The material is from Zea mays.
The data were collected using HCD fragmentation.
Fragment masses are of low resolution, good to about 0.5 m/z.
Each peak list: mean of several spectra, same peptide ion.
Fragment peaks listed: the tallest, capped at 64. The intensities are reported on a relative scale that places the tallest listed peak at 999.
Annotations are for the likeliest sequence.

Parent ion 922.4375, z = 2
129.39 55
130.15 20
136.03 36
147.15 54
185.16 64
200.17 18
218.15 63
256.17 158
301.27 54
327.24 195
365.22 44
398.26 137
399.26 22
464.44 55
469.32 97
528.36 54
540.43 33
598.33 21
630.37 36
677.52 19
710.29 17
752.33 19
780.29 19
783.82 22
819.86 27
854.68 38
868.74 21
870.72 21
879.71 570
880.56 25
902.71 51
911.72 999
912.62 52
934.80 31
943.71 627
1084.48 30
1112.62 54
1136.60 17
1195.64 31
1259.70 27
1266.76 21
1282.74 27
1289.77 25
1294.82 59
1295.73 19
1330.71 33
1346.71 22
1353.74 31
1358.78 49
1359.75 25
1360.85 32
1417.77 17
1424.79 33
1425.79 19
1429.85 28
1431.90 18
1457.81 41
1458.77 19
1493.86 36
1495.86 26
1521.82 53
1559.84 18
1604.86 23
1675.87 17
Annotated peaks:
y1+: 147.15
y2+: 218.15
y3+: 365.22
y4+: 528.36
y10+: 1289.77
y11+: 1346.71
y2-H2O+: 200.17
immonium Y: 136.03
Best candidate: AAAAAAAGTREEM[+15.9949]VYM[+15.9949]AK
Certainty: probable
Chemical formula: C76H126N22O27S2
Monoisotopic mass: 1842.8604 Da
Share of listed intensity explained: 7%
Cleavages seen: 6 of 17
Order taken from the database: T9-V14